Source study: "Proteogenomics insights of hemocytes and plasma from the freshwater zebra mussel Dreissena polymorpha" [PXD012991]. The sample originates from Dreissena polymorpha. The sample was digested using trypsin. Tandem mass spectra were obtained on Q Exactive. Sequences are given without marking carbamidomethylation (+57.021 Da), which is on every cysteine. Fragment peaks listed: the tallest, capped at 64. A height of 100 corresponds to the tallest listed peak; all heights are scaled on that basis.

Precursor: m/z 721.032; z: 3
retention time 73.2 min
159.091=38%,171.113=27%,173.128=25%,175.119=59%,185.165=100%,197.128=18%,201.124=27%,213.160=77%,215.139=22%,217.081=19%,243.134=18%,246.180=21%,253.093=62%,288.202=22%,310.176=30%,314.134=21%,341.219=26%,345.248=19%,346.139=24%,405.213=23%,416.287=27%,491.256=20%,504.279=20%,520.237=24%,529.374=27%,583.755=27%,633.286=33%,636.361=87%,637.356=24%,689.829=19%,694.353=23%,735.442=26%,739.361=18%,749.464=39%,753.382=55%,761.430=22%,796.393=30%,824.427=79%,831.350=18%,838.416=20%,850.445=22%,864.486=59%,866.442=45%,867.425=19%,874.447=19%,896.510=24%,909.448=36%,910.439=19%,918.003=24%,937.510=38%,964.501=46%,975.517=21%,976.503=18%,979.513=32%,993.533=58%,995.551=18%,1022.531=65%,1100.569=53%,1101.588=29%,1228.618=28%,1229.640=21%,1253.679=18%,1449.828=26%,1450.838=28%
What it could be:
  HDWYQTPTHVIVNIFYK (confidence 0.90)
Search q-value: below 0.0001; Measured neutral mass: 2160.074 Da
Peaks accounted for: 253.093 b2, 159.091 Imm-W, 633.286 b10++, 796.393 b13++, 310.176 y2, 583.755 b9++, 896.510 y7, 689.829 b11++, 739.361 b12++, 831.350 b6